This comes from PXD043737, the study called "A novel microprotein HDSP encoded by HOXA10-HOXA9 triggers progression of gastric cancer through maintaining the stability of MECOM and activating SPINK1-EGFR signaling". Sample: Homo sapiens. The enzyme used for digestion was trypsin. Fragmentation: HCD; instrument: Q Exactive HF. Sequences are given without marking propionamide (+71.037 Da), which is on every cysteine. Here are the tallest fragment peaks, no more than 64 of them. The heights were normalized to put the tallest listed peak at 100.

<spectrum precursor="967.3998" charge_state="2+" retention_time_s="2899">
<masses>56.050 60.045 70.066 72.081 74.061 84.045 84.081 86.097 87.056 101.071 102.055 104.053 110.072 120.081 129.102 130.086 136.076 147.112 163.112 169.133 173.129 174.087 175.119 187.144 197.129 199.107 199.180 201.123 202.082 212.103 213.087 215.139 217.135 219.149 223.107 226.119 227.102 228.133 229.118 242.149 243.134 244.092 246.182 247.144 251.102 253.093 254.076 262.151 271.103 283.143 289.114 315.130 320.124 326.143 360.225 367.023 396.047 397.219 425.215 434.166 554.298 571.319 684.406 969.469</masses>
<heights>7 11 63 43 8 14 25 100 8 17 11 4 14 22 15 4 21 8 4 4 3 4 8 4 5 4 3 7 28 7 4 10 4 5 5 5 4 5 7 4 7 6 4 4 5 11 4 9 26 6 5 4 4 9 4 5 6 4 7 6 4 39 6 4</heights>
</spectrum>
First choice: SNSEASVDSASM[+15.9949]EDFWR
Match probability: 60%
Not ruled out: none of these 40%
Peak assignments:
175.119: y1
202.082: b2
289.114: b3
271.103: b3-H2O
60.045: a1
174.087: a2
72.081: imm V
84.045: imm E-H2O
87.056: imm N
102.055: imm E
104.053: imm M
120.081: imm F